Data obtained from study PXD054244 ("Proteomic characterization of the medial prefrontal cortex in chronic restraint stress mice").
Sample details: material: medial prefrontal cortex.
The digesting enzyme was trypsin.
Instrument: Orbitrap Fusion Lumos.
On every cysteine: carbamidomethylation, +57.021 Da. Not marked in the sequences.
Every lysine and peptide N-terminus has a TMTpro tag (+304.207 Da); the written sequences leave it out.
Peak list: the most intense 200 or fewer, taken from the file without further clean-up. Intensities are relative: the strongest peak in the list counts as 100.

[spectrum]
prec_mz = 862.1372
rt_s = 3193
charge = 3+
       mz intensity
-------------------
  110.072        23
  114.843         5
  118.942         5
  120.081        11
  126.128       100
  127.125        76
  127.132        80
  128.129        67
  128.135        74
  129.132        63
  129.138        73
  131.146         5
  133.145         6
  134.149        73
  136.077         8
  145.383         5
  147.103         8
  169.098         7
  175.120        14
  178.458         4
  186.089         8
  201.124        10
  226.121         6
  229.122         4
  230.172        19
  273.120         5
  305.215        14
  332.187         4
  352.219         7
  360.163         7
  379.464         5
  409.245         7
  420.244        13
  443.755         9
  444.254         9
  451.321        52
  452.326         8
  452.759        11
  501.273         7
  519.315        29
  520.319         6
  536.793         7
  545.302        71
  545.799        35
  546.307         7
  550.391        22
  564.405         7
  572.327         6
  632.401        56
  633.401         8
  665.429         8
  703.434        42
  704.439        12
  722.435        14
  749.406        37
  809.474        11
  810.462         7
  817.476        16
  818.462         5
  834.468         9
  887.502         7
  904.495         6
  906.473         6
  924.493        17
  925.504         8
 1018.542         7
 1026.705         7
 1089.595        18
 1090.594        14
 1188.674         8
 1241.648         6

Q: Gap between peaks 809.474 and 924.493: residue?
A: The gap equals 115.019 and corresponds to aspartate (D), which has a residue mass of 115.027.

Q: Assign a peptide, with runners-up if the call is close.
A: DVIANSNAVLMDLDSGDVK
Posterior probability: 99%

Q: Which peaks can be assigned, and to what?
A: reporter (126.13), reporter (127.13), reporter (127.13), reporter (128.13), reporter (128.14), reporter (129.13), reporter (129.14), reporter (131.15), reporter (133.15), reporter (134.15), internal AN (186.09), internal ANS (273.12), whole tag (305.22), internal LMD (360.16), b1 (420.24), y1 (451.32), y1 isotope (452.33), b2 (519.32), b2 isotope (520.32), y2 (550.39), b3 (632.40), b3 isotope (633.40), y3 (665.43), b4 (703.43), b4 isotope (704.44), y4 (722.44), y5 (809.47), b5 (817.48), b6 (904.50), y6-H2O (906.47), y6 (924.49), y6 isotope (925.50), b7 (1018.54), b8 (1089.60), b8 isotope (1090.59), b9 (1188.67)

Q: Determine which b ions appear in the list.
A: b1, b2, b3, b4, b5, b6, b7, b8 and b9.

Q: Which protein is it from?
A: Roquin-2 (Rc3h2, P0C090), residues 855 to 873.

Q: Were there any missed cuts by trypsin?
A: None were missed.